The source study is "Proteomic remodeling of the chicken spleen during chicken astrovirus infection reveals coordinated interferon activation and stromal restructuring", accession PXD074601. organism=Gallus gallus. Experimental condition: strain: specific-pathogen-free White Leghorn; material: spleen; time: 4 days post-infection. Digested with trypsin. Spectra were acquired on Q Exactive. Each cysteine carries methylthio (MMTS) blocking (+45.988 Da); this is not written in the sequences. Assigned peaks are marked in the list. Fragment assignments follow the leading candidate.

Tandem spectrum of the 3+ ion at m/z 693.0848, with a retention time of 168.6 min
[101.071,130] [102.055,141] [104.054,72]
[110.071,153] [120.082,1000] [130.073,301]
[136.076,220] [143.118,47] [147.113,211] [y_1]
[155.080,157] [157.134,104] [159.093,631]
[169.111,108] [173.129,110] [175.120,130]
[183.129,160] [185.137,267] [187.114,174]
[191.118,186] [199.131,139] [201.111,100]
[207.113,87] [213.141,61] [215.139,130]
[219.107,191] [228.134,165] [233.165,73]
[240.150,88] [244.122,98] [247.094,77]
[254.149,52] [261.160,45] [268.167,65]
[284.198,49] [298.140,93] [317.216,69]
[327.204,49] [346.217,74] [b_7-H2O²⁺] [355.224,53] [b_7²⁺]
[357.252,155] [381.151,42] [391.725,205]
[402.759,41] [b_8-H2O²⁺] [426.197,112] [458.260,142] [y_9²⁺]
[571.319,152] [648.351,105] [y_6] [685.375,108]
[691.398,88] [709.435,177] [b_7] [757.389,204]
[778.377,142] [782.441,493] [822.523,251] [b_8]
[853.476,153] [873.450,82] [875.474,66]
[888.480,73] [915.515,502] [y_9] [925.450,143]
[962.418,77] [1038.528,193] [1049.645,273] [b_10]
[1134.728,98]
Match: RVPVLGSLLNLPGISSLVDK [0.90]
Backbone bonds with an ion: 6 of 19
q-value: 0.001
Species: Gallus gallus
Measured neutral mass: 2076.233 Da
Stretches of unproven order: R1-S7, L9-N10, P12-I14, S15-D19